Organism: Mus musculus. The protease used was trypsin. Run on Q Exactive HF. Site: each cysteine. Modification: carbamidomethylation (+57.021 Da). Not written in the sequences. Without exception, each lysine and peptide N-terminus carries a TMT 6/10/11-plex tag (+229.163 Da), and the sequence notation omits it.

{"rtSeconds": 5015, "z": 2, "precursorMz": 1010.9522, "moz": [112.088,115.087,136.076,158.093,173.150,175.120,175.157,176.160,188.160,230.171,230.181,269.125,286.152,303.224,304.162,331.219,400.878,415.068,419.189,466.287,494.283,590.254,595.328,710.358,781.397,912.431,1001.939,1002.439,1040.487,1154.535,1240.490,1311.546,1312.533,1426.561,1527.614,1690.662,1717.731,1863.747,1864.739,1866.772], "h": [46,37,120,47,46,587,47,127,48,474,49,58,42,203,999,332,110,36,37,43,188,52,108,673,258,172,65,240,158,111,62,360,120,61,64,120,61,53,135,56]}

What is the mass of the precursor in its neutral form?
That works out to 2019.890 Da: (m/z − 1.00728) × 2.

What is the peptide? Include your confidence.
TYTDAMQNYNGNDER
Estimated confidence: confident
Alternative assignments: nothing close

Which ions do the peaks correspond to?
  112.088 imm. R-NH3
  136.076 imm. Y
  158.093 y1-NH3
  175.120 y1
  230.171 intact tag
  286.152 y2-H2O
  303.224 a1
  304.162 y2
  331.219 b1
  419.189 y3
  466.287 a2
  494.283 b2
  590.254 y5
  595.328 b3
  710.358 b4
  781.397 b5
  912.431 b6
  1001.939 precursor-H2O^2+
  1002.439 precursor-NH3^2+
  1040.487 b7
  1154.535 b8
  1240.490 y10
  1311.546 y11
  1426.561 y12
  1527.614 y13
  1690.662 y14
  1717.731 b13

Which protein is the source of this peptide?
Tetraspanin-7 (Tspan7, Q62283), residues 123 to 137.